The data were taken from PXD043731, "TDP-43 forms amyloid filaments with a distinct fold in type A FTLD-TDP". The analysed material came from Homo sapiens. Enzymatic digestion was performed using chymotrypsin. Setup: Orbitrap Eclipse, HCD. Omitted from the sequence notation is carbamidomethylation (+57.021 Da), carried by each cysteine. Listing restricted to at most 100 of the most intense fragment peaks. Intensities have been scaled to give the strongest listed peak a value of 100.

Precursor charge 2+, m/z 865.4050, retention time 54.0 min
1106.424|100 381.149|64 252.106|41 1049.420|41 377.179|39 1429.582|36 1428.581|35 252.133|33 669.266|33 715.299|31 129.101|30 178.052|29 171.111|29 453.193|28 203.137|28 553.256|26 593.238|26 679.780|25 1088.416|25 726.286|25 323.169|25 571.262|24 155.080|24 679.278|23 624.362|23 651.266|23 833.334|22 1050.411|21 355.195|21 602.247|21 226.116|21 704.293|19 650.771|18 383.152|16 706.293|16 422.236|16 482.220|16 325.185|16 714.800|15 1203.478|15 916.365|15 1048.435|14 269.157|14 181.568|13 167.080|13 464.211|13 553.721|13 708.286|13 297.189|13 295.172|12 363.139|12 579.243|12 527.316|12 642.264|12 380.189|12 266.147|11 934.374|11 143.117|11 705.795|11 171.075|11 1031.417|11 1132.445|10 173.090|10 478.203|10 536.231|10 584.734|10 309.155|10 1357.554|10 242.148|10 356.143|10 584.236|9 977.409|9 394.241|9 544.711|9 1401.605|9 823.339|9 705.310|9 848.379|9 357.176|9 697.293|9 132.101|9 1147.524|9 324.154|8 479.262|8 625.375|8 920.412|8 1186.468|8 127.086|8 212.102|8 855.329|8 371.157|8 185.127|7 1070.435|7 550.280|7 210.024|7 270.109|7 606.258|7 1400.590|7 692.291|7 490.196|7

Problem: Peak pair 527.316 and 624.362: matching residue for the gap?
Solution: Taking the difference yields 97.046, in agreement with proline (P), residue mass 97.053.

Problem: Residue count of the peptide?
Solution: 17 residues in total.

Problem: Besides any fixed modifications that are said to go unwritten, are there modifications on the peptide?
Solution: None to report.

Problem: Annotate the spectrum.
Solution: 132.101 -> y1 | 203.137 -> y2 | 527.316 -> y6 | 624.362 -> y7 | 252.106 -> b2 | 381.149 -> b3 | 478.203 -> b4 | 704.293 -> b6 | 833.334 -> b7 | 934.374 -> b8 | 1049.420 -> b9 | 1106.424 -> b10 | 553.721 -> b10^2 | 1203.478 -> b11 | 602.247 -> b11^2 | 650.771 -> b12^2 | 1357.554 -> b13 | 679.278 -> b13^2 | 1428.581 -> b14 | 714.800 -> b14^2 | 185.127 -> y2-H2O | 363.139 -> b3-H2O | 916.365 -> b8-H2O | 1031.417 -> b9-H2O | 1088.416 -> b10-H2O | 544.711 -> b10-H2O^2 | 1186.468 -> b11-NH3 | 593.238 -> b11-H2O^2 | 642.264 -> b12-NH3^2 | 705.795 -> b14-H2O^2 | 706.293 -> b14-NH3^2 | 1400.590 -> a14 | 226.116 -> internal PGA | 242.148 -> internal AVA | 252.133 -> internal GPP | 309.155 -> internal GPPG | 323.169 -> internal PPGA | 324.154 -> internal EPP | 325.185 -> internal PGAV | 356.143 -> internal PEE | 422.236 -> internal PPGAV | 453.193 -> internal EPPE | 669.266 -> internal PPEETD | 679.780 -> b13^2 iso1 | 1401.605 -> a14 iso1 | 1429.582 -> b14 iso1

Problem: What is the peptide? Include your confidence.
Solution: NHEPPEETDGPPGAVAL
Estimated probability: 0.99

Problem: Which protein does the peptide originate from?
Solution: D-glutamate cyclase, mitochondrial (DGLUCY, Q7Z3D6), residues 344 to 360.

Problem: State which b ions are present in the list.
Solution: b2, b3, b4, b6, b7, b8, b9, b10, b11, b12, b13 and b14.

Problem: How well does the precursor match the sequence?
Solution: The theoretical m/z is 865.4050, which gives an error of 0.0 ppm.

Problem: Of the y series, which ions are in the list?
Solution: y1, y2, y6 and y7.